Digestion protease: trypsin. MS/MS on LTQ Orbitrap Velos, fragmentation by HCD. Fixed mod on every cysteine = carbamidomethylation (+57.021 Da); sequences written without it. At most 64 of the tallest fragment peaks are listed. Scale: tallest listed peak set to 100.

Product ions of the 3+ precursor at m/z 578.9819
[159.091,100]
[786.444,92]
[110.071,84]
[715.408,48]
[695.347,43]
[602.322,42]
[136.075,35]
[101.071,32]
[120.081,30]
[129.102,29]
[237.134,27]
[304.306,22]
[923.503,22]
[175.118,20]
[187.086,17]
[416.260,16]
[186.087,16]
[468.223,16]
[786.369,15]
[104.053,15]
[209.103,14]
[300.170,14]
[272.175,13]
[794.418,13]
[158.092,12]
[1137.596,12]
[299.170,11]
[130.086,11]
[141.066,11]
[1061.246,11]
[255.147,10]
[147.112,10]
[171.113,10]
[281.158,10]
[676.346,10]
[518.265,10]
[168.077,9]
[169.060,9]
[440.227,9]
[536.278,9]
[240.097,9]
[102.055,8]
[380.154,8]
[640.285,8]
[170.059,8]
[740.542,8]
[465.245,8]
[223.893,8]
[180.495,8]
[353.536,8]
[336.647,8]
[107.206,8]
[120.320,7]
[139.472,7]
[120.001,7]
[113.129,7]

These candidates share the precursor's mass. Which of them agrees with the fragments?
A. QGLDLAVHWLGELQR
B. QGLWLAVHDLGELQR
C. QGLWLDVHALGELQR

Option C.

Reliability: firm
Peak identities: 101.071 (a1), 102.055 (immonium E), 110.071 (immonium H), 158.092 (a2), 159.091 (immonium W), 168.077 (b2-H2O), 169.060 (b2-NH3), 171.113 (int GL), 175.118 (y1), 186.087 (b2), 209.103 (int HA), 237.134 (int VH), 272.175 (int LW-CO), 281.158 (b3-H2O), 299.170 (b3), 300.170 (int LW), 416.260 (y3), 465.245 (int LDVH), 468.223 (b4-NH3), 602.322 (y5), 695.347 (b6-H2O), 715.408 (y6), 786.444 (y7), 794.418 (b7-H2O), 923.503 (y8), 1137.596 (y10)